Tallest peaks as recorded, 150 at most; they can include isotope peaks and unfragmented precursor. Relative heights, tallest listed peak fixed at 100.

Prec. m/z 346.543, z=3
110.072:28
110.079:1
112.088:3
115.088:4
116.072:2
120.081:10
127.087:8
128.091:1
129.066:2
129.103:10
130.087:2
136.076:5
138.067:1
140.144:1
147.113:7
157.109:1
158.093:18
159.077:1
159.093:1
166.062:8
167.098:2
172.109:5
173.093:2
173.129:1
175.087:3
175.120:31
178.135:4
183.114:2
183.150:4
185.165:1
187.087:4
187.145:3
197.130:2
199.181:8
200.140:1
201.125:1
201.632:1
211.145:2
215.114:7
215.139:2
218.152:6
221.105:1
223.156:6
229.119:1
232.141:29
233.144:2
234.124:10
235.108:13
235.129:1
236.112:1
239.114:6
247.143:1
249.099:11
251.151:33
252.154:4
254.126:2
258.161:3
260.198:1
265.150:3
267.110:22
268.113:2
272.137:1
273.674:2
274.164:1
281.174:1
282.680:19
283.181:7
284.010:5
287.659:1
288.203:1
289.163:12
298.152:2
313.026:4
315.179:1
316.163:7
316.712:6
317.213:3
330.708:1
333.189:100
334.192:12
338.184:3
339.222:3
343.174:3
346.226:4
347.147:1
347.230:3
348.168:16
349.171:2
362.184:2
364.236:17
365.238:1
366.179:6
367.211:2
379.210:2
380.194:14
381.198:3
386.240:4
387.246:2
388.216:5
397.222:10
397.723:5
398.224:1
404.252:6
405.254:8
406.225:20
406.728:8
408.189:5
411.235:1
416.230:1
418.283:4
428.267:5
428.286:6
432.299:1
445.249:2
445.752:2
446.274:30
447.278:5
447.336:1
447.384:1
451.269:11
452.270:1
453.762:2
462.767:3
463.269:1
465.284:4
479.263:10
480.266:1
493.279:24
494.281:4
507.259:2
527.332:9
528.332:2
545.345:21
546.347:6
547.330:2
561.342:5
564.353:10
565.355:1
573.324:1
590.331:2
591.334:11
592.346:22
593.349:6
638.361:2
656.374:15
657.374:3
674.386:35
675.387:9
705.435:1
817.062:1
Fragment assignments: 175.120 is y1 +R, 232.141 is y2 +G, 333.189 is y3 +T, 167.098 is y3^2, 446.274 is y4 +L, 545.345 is y5 +V, 674.386 is y6 +E, 406.225 is y7^2 +H, 462.767 is y8^2 +L, 364.236 is b3 +LLH, 493.279 is b4 +E, 247.143 is b4^2, 592.346 is b5 +V, 705.435 is b6 +L, 157.109 is y1-H2O, 158.093 is y1-NH3, 215.114 is y2-NH3, 315.179 is y3-H2O, 316.163 is y3-NH3, 428.267 is y4-H2O, 527.332 is y5-H2O, 656.374 is y6-H2O, 397.222 is y7-H2O^2, 453.762 is y8-H2O^2, 199.181 is a2, 465.284 is a4, 564.353 is a5, 159.077 is int. TG, 187.145 is int. LT-CO, 197.130 is int. LT-H2O, 201.125 is int. EV-CO, 215.139 is int. LT, 223.156 is int. LH-CO, 229.119 is int. EV, 239.114 is int. HE-CO, 249.099 is int. HE-H2O, 251.151 is int. LH, 267.110 is int. HE, 348.168 is int. HEV-H2O, 362.184 is int. LHE-H2O, 366.179 is int. HEV, 380.194 is int. LHE, 479.263 is int. LHEV, 110.072 is H immonium, 112.088 is R-NH3 immonium, 233.144 is y2 M+1, 252.154 is int. LH M+1, 268.113 is int. HE M+1, 334.192 is y3 M+1, 349.171 is int. HEV-H2O M+1, 365.238 is b3 M+1, 381.198 is int. LHE M+1, 397.723 is y7-H2O^2 M+1, 398.224 is y7-H2O^2 M+2, 406.728 is y7^2 M+1, 447.278 is y4 M+1, 463.269 is y8^2 M+1, 480.266 is int. LHEV M+1, 494.281 is b4 M+1, 528.332 is y5-H2O M+1, 546.347 is y5 M+1, 565.355 is a5 M+1, 593.349 is b5 M+1, 657.374 is y6-H2O M+1, 675.387 is y6 M+1
Possible identities:
* LLHEVLTGR, almost certain
Theoretical neutral mass: 1036.6029 Da
Matched intensity: 69%
Protein: Protein argonaute-3 (AGO3, Q9H9G7)

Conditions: The sample is from Homo sapiens. Peptides were fragmented with HCD.